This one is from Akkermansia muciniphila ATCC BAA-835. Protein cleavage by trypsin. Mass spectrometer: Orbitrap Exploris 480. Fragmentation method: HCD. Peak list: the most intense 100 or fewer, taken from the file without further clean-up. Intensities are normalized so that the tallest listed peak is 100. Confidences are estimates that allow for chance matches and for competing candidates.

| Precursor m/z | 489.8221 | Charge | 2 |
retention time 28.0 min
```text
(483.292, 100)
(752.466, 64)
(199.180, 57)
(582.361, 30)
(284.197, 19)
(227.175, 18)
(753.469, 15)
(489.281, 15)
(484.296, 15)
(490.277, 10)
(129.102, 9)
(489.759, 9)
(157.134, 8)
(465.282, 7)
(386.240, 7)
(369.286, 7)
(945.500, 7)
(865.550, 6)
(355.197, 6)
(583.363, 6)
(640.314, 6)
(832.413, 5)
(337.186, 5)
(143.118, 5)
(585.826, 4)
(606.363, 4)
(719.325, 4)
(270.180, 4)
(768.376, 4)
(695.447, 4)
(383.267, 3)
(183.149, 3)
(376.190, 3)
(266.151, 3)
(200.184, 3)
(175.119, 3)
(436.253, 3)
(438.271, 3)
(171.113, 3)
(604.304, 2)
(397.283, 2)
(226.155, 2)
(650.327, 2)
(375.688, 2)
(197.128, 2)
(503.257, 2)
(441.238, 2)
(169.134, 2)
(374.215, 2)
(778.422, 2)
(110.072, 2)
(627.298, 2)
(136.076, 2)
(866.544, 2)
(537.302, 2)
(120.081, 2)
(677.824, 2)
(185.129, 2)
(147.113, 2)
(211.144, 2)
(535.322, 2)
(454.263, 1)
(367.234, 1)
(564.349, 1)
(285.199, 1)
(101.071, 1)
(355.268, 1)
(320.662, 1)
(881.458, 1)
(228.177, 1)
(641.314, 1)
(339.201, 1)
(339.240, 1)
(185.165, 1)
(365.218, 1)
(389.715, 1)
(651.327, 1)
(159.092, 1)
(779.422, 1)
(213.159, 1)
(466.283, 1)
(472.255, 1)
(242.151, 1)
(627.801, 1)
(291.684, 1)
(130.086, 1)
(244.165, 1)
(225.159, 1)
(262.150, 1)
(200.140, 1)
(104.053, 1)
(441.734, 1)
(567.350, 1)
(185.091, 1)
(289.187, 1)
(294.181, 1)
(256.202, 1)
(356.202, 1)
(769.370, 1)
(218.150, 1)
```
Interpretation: LLGIVPPAAK, confident
Chemical formula: C47H83N11O11; Monoisotopic mass: 977.6274 Da; Share of listed intensity explained: 71%; Protein: Sulfatase (Amuc_0565, B2UPC5); Measured neutral mass: 977.630 Da; Order not fixed by the main ion series: none
Peak labels:
| m/z | ion |
|---|---|
| 129.102 | y1-H2O |
| 130.086 | y1-NH3 |
| 143.118 | int LG-CO |
| 147.113 | y1 |
| 169.134 | int VP-CO |
| 171.113 | int LG |
| 185.165 | int IV-CO |
| 197.128 | int VP |
| 199.180 | a2 |
| 200.140 | y2-H2O |
| 200.184 | a2+i |
| 213.159 | int IV |
| 218.150 | y2 |
| 227.175 | b2 |
| 228.177 | b2+i |
| 242.151 | y5^2 |
| 256.202 | a3 |
| 266.151 | int PPA |
| 270.180 | int GIV |
| 284.197 | b3 |
| 285.199 | b3+i |
| 289.187 | y3 |
| 291.684 | y6^2 |
| 294.181 | int VPP |
| 337.186 | int PPAA |
| 365.218 | int VPPA |
| 367.234 | int GIVP |
| 369.286 | a4 |
| 383.267 | int LGIV |
| 386.240 | y4 |
| 397.283 | b4 |
| 483.292 | y5 |
| 484.296 | y5+i |
| 582.361 | y6 |
| 583.363 | y6+i |
| 695.447 | y7 |
| 752.466 | y8 |
| 753.469 | y8+i |
| 865.550 | y9 |
Probably mixed in: AIDPKLIDDLNSR/3 at m/z 490.60, with y1 175.119, b2 185.129, y2 262.150, y4 489.281, y5 604.304, y7 832.413, y8 945.500